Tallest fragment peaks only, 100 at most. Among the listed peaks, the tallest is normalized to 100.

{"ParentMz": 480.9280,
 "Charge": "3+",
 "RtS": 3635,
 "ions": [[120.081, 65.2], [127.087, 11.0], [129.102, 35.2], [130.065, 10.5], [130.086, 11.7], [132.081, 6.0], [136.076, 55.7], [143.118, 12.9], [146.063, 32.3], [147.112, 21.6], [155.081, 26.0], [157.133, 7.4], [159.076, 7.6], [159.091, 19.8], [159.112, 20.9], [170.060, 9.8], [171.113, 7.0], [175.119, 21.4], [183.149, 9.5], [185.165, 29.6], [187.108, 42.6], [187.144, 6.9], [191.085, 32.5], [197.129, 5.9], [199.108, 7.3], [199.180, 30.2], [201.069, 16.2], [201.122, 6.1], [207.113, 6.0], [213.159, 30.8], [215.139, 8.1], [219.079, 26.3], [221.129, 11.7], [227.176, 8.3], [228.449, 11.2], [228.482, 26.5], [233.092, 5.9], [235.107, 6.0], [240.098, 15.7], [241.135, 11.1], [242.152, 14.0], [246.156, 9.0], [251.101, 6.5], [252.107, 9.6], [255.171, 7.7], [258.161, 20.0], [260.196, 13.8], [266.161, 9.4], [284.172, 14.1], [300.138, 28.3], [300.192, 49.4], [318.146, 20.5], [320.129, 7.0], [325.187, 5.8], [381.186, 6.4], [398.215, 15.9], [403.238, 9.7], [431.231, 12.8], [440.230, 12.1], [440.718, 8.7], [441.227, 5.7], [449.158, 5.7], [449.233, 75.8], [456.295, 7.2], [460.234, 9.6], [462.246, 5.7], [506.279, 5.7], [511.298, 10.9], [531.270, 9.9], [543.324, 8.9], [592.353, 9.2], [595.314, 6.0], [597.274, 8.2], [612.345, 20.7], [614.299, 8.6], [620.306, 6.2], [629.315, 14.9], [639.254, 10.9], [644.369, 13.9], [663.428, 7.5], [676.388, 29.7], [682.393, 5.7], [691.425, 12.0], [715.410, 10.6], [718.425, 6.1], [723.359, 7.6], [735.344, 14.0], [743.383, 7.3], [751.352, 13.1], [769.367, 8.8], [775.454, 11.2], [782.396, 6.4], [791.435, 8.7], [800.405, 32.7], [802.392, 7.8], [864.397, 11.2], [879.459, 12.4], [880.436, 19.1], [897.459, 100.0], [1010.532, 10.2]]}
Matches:
1. MSVIIPGMTLNHK (prob. 99%)
Mods: none
Error: -0.5 ppm
Intensity explained: 39%
Bonds covered: 11 of 12
From protein: Tubby-related protein 3 (TULP3, O75386)
Position in protein: 321-333
Order taken from the database: M1-S2
Annotation:
- 147.11: y1
- 284.17: y2
- 398.22: y3
- 511.30: y4
- 612.35: y5
- 743.38: y6
- 800.41: y7
- 897.46: y8
- 449.23: y8(2+)
- 219.08: b2
- 318.15: b3
- 431.23: b4
- 129.10: y1-H2O
- 130.09: y1-NH3
- 266.16: y2-H2O
- 381.19: y3-NH3
- 595.31: y5-NH3
- 782.40: y7-H2O
- 880.44: y8-NH3
- 440.23: y8-H2O(2+)
- 440.72: y8-NH3(2+)
- 201.07: b2-H2O
- 300.14: b3-H2O
- 191.09: a2
- 403.24: a4
- 300.19: int(SVI)
- 614.30: int(PGMTLN)

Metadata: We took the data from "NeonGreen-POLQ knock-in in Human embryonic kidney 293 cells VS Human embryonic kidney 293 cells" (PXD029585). The biological source of the sample is Homo sapiens. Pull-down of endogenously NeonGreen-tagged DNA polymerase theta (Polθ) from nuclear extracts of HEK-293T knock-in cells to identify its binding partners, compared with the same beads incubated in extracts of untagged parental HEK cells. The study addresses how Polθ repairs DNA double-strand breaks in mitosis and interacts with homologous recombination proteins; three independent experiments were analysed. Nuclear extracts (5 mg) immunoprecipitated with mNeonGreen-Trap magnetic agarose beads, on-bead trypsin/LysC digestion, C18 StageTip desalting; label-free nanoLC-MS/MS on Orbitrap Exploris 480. Experimental condition: strain: HEK-293T; material: nuclear extract; extract: mNeonGreen-Trap immunoprecipitation. Proteolysis was carried out with trypsin. Mass spectrometer: Orbitrap Exploris 480. Fragmentation method: HCD.